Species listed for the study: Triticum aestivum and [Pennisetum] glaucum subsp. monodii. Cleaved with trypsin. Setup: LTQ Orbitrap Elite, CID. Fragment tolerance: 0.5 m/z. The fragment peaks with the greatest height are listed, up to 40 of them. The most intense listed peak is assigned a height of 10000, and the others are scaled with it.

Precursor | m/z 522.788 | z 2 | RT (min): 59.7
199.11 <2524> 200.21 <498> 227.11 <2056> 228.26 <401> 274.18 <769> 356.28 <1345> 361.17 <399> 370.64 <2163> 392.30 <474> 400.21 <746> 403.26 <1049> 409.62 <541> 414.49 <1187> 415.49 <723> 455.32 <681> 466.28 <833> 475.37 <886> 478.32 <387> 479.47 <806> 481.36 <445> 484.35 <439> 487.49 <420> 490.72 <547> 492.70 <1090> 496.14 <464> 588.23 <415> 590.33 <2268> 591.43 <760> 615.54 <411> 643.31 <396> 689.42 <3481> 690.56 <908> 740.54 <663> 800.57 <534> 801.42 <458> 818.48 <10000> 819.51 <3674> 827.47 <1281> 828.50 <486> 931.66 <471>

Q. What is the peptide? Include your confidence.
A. IIEVDNSVR - 99%

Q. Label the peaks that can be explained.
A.
| m/z | ion |
|---|---|
| 199.11 | a2 |
| 227.11 | b2 |
| 274.18 | y2 |
| 356.28 | b3 |
| 361.17 | y3 |
| 455.32 | b4 |
| 466.28 | y8 2+ |
| 475.37 | y4 |
| 590.33 | y5 |
| 591.43 | y5 M+1 |
| 689.42 | y6 |
| 690.56 | y6 M+1 |
| 800.57 | y7-H2O |
| 818.48 | y7 |
| 819.51 | y7 M+1 |
| 931.66 | y8 |